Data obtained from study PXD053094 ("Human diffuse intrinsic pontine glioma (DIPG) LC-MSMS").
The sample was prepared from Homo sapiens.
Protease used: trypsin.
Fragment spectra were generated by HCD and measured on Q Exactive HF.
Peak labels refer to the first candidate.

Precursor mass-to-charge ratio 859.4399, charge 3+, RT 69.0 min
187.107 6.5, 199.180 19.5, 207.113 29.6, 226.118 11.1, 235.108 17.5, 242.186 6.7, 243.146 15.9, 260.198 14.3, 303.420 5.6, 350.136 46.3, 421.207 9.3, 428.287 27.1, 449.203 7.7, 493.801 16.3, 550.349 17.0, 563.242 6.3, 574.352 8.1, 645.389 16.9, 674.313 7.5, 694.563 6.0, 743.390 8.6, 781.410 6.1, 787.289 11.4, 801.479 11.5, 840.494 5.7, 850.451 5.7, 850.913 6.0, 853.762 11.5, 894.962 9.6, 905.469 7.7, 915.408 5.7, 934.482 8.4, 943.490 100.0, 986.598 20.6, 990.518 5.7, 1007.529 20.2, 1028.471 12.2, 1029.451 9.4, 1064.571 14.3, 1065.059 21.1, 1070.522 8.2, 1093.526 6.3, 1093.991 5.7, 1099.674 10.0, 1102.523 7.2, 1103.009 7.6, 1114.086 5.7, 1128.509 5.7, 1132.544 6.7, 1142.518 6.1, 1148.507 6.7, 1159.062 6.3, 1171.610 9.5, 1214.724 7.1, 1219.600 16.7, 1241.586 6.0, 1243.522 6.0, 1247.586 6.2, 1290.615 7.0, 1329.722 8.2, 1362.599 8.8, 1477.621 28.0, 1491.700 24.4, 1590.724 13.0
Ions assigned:
260.198	y2 +LK
574.352	y6
645.389	y7 +A
801.479	y9 +GV
986.598	y11 +KG
493.801	y11++
1099.674	y12 +L
550.349	y12++
1214.724	y13 +D
1329.722	y14 +D
894.962	y18++
943.490	y19++ +P
1007.529	y20++ +K
1064.571	y21++ +N
1114.086	y22++ +V
1171.610	y23++ +D
781.410	y23+++
235.108	b2 +SF
350.136	b3 +D
449.203	b4 +V
563.242	b5 +N
1148.507	b10
1247.586	b11 +V
1362.599	b12 +D
1477.621	b13 +D
1590.724	b14 +L
1102.523	b22++
1159.062	b23++ +I
242.186	y2-H2O
840.494	y10-H2O
934.482	y19-H2O++
674.313	b6-NH3
850.913	b15-H2O++
1093.526	b22-H2O++
1093.991	b22-NH3++
207.113	a2
421.207	a4
853.762	precursor-NH3+++
243.146	int(NK)
Candidate sequences:
1. SFDVNKPGC[+71.0371]EVDDLKGGVAGGSILK (confidence 0.70)
2. other (confidence 0.30)
Precursor neutral mass: 2575.298 Da